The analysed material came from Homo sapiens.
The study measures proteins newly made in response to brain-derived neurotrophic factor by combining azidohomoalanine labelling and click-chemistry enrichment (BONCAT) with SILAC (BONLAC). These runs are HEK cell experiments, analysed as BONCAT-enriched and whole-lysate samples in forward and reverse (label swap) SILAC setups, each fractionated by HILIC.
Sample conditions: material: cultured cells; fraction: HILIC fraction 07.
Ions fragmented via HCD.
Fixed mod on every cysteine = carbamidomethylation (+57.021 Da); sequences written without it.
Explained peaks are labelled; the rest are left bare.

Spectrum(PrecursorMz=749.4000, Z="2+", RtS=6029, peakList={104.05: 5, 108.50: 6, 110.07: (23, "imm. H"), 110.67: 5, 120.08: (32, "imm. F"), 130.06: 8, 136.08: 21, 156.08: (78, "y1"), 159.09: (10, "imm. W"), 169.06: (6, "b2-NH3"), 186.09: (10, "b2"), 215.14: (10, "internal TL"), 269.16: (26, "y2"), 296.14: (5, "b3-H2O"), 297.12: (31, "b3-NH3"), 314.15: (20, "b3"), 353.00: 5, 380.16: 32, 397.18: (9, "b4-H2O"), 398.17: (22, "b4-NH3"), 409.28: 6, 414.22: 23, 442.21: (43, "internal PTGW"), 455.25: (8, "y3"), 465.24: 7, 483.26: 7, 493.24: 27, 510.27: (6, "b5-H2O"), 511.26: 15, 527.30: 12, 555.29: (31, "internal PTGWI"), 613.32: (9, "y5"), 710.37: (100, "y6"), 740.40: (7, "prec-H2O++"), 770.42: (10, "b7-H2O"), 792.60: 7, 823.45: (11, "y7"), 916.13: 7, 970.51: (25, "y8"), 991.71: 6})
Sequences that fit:
1. QGQTLFIPTGWIH [0.99]
Modifications: none
Formula: C71H104N18O18
Theoretical neutral mass: 1496.7776 Da
Explained intensity: 73%
Backbone bonds with an ion: 9 of 12
Protein match: Histone lysine demethylase PHF8 (PHF8, Q9UPP1)
Species: Homo sapiens
Observed mass: 1496.785 Da